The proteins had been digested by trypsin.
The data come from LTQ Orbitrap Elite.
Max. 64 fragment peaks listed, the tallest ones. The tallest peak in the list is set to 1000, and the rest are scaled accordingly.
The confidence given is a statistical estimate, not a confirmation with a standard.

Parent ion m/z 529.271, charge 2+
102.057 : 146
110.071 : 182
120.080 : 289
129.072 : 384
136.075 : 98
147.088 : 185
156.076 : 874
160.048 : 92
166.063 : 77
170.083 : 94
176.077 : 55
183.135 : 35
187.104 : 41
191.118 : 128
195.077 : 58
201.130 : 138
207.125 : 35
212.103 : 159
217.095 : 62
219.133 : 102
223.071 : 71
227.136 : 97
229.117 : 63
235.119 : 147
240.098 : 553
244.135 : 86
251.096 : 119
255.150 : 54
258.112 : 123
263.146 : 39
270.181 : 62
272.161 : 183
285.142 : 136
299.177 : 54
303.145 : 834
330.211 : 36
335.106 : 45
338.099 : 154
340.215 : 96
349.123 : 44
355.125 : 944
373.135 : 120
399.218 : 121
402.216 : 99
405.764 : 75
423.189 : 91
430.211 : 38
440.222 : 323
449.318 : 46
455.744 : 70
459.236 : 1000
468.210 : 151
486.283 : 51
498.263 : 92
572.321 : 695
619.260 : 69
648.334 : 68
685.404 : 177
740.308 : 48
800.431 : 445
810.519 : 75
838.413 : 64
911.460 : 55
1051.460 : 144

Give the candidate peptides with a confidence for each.
EQDLLGVFH (prob. 99%)

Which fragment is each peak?
y4 (459.236), b3-H2O (355.125), y1 (156.076), y2 (303.145), y5 (572.321), b2-H2O (240.098), y7 (800.431), imm(F) (120.080), imm(H) (110.071), y6 (685.404), b4-H2O (468.210), a1 (102.057), b2 (258.112), b3 (373.135), y3 (402.216), y8-H2O++ (455.744), int. DL (229.117), int. LGV (270.181), y8-NH3 (911.460)